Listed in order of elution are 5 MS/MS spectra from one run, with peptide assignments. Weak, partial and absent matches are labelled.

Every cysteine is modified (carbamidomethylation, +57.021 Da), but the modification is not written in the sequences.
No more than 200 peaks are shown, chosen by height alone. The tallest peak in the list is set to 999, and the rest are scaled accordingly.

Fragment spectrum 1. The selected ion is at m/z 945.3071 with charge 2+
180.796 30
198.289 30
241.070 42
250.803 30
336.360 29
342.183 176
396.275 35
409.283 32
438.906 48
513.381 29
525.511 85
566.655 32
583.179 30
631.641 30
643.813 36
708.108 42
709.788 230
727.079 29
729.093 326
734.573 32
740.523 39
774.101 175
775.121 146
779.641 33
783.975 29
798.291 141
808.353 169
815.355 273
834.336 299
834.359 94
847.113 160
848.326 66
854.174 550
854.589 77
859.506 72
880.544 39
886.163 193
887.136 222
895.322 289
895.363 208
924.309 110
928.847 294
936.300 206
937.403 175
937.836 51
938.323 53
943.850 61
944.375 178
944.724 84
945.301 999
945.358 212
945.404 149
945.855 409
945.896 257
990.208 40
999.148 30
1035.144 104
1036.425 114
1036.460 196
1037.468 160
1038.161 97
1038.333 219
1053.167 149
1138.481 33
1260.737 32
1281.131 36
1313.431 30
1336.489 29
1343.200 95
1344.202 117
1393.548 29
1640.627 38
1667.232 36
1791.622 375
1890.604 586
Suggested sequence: S[Phospho]HS[Phospho]GIDCSYVECCR
Estimated confidence: less likely
Other contenders: S[Phospho]HSGIDCSY[Phospho]VECCR, less likely; S[Phospho]HSGIDCS[Phospho]YVECCR, less likely
Same sequence; the site is what is uncertain.
Peak assignments, taking the likeliest candidate: 709.788 -> y(11)++ | 936.300 -> precursor-H2O++ | 945.301 -> precursor++

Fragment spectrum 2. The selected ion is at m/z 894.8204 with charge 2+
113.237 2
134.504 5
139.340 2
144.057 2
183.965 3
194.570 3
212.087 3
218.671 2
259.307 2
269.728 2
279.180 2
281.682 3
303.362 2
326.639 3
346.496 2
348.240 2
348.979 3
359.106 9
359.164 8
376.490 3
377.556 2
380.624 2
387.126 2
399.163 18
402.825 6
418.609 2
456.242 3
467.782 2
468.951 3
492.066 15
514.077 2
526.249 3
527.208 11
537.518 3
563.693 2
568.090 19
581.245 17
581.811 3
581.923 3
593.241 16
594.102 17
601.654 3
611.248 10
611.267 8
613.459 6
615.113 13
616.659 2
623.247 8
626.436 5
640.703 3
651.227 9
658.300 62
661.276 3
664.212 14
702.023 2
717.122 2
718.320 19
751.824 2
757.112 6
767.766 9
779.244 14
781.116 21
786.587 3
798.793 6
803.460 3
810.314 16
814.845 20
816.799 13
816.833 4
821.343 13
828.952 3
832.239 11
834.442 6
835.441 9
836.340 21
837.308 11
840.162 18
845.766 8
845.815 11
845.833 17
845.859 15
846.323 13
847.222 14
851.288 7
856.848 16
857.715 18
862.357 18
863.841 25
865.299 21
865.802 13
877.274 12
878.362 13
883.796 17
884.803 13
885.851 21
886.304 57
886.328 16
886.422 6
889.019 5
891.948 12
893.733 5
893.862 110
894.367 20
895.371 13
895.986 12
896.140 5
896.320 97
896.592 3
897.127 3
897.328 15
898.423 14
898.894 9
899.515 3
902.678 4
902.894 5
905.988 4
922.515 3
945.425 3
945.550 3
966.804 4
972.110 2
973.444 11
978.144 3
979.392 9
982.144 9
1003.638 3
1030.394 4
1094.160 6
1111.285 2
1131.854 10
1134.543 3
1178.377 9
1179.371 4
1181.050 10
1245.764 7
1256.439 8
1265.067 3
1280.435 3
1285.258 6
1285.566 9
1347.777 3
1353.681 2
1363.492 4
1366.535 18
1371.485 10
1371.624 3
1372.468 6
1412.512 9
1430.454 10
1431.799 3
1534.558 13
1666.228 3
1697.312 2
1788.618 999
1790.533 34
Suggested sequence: SRDHDY[Phospho]RDMDY[Phospho]R
Estimated confidence: about even
Other contenders: S[Phospho]RDHDYRDMDY[Phospho]R, about even
Same sequence; the site is what is uncertain.
Peak assignments, taking the likeliest candidate: 664.212 -> y(4) | 779.244 -> y(5) | 1178.377 -> y(7) | 1430.454 -> y(9) | 851.288 -> y(11)++ | 359.164 -> b(3) | 611.248 -> b(5) | 1256.439 -> b(9) | 1371.485 -> b(10) | 593.241 -> b(5)-H2O | 845.833 -> precursor-H3PO4++ | 886.304 -> precursor-NH3++ | 1788.618 -> precursor | 1179.371 -> y(7) isotope

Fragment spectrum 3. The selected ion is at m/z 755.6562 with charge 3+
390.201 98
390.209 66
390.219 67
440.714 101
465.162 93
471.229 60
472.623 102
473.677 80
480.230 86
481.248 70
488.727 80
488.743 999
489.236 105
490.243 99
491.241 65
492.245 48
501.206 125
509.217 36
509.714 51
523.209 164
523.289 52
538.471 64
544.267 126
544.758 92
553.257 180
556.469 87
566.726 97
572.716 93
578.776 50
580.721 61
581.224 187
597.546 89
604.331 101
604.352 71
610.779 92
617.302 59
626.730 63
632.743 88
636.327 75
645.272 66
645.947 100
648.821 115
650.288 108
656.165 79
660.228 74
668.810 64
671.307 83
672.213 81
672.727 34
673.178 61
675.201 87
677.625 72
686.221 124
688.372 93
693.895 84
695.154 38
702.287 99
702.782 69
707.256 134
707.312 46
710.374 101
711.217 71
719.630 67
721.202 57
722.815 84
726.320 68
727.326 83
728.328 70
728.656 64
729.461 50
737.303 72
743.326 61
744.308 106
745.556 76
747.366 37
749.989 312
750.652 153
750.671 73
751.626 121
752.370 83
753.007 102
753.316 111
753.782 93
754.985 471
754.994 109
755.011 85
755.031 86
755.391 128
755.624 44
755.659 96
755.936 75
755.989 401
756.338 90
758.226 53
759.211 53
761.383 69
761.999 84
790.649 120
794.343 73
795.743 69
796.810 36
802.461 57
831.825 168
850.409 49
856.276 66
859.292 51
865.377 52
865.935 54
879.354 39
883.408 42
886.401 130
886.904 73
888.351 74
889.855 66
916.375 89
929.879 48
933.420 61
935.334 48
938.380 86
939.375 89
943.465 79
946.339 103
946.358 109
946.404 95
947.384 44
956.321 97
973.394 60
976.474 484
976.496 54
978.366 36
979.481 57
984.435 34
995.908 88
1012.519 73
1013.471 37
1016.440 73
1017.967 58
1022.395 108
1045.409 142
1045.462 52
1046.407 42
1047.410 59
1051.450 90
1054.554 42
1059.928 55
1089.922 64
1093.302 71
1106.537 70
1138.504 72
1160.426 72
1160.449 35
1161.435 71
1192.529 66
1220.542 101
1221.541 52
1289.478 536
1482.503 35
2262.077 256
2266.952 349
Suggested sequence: Y[Phospho]GQHPPDAVDEPQM[Oxidation]LTNEK
Estimated confidence: highly likely
Other contenders: none close
Peak assignments: 390.201 -> y(3) | 491.241 -> y(4) | 604.331 -> y(5) | 976.474 -> y(8) | 488.743 -> y(8)++ | 553.257 -> y(9)++ | 1220.542 -> y(10) | 610.779 -> y(10)++ | 850.409 -> y(15)++ | 946.339 -> b(8) | 473.677 -> b(8)++ | 1045.409 -> b(9) | 523.209 -> b(9)++ | 1160.426 -> b(10) | 580.721 -> b(10)++ | 1289.478 -> b(11) | 938.380 -> b(16)++ | 1059.928 -> b(18)++ | 480.230 -> y(8)-NH3++ | 544.267 -> y(9)-H2O++ | 544.758 -> y(9)-NH3++ | 578.776 -> y(10)-CH4SO++ | 465.162 -> b(8)-NH3++ | 879.354 -> b(15)-NH3++ | 929.879 -> b(16)-NH3++ | 749.989 -> precursor-NH3+++ | 1046.407 -> b(9) isotope | 1161.435 -> b(10) isotope | 1221.541 -> y(10) isotope

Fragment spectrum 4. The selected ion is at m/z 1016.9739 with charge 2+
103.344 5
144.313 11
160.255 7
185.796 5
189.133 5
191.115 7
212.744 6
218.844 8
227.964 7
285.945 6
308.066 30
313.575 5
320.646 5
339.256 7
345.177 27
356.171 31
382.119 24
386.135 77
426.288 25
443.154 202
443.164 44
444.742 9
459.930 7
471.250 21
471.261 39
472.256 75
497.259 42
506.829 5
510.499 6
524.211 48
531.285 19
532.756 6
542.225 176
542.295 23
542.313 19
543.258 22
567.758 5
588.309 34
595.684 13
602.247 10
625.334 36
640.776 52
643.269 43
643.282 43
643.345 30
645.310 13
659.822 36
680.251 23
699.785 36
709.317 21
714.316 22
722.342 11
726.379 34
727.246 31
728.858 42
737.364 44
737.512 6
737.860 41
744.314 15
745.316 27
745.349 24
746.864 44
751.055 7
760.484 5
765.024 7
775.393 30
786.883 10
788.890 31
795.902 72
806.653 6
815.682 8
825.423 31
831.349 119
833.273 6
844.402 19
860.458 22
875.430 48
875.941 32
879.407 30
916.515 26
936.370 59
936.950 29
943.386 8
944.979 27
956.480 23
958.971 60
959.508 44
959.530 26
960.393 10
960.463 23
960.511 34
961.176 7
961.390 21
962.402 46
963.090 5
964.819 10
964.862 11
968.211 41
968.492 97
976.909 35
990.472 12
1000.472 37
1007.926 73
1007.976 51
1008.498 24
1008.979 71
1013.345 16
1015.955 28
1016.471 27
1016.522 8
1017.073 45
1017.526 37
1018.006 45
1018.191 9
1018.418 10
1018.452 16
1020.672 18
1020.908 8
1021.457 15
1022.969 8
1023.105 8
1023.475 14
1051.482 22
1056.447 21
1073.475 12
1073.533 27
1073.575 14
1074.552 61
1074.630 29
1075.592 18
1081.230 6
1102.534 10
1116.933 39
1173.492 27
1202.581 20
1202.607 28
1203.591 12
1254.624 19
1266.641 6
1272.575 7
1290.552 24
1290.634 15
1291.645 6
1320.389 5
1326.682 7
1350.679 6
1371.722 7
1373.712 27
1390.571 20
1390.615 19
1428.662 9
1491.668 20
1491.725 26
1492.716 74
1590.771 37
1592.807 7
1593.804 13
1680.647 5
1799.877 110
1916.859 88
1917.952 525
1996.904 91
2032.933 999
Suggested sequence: KENVATTDTLESTTVGTS[Phospho]V
Estimated confidence: more likely than not
Other contenders: KENVATTDTLESTTVGT[Phospho]SV, less likely
Same sequence; the site is what is uncertain.
Peak assignments, taking the likeliest candidate: 386.135 -> y(3) | 443.154 -> y(4) | 542.225 -> y(5) | 643.269 -> y(6) | 744.314 -> y(7) | 831.349 -> y(8) | 960.393 -> y(9) | 1073.475 -> y(10) | 1390.615 -> y(13) | 1491.668 -> y(14) | 471.261 -> b(4) | 542.295 -> b(5) | 643.345 -> b(6) | 960.463 -> b(9) | 1073.533 -> b(10) | 1202.581 -> b(11) | 645.310 -> b(12)++ | 1491.725 -> b(14) | 1590.771 -> b(15) | 795.902 -> b(15)++ | 345.177 -> y(4)-H3PO4 | 524.211 -> y(5)-H2O | 625.334 -> b(6)-H2O | 726.379 -> b(7)-H2O | 1272.575 -> b(12)-NH3 | 737.364 -> b(14)-H2O++ | 786.883 -> b(15)-H2O++ | 1007.976 -> precursor-H2O++ | 2032.933 -> precursor | 737.860 -> b(14)-H2O++ isotope | 1203.591 -> b(11) isotope

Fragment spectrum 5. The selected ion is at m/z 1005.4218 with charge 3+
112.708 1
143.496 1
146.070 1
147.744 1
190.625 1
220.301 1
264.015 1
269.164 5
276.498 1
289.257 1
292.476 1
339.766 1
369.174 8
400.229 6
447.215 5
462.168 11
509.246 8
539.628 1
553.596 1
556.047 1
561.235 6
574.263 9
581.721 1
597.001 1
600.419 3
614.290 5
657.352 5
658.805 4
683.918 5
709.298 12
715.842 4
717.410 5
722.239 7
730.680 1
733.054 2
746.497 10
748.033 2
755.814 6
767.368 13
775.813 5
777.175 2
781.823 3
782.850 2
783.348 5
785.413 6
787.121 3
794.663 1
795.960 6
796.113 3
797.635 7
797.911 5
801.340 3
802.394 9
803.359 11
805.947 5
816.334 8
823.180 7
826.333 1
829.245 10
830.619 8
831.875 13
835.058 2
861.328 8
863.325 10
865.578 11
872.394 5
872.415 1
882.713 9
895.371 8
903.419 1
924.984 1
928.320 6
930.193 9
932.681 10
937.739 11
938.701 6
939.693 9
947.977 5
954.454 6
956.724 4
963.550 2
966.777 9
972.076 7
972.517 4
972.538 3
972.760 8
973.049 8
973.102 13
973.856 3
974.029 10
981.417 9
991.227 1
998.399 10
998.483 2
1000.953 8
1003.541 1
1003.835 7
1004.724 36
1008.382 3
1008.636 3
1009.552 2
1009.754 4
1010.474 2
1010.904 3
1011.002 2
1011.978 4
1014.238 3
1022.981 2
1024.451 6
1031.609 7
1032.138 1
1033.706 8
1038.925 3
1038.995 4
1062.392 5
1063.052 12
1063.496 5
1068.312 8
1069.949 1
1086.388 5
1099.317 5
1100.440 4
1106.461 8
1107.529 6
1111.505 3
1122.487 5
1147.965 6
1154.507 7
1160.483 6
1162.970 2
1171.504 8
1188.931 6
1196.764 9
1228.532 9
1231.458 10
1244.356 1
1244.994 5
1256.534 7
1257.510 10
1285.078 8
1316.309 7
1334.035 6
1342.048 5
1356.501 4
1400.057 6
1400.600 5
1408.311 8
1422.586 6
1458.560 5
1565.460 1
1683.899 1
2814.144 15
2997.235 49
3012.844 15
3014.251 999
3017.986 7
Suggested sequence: TVMDGGLESDGPNMTENGLEDES[Phospho]RPQR
Estimated confidence: less likely
Other contenders: TVMDGGLES[Phospho]DGPNMTENGLEDESRPQR, less likely; TVMDGGLESDGPNMT[Phospho]ENGLEDESRPQR, less likely
Same sequence; the site is what is uncertain.
Peak assignments, taking the likeliest candidate: 400.229 -> y(3) | 1106.461 -> y(19)++ | 1342.048 -> y(24)++ | 2814.144 -> y(25) | 561.235 -> b(6) | 803.359 -> b(8) | 998.483 -> y(8)-H3PO4 | 872.394 -> b(9)-H2O | 1256.534 -> b(13)-NH3 | 972.760 -> precursor-H3PO4+++ | 3014.251 -> precursor | 973.102 -> precursor-H3PO4+++ isotope

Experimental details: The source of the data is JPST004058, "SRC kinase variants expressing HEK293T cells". The sample was obtained from Homo sapiens. Cleavage enzyme: trypsin.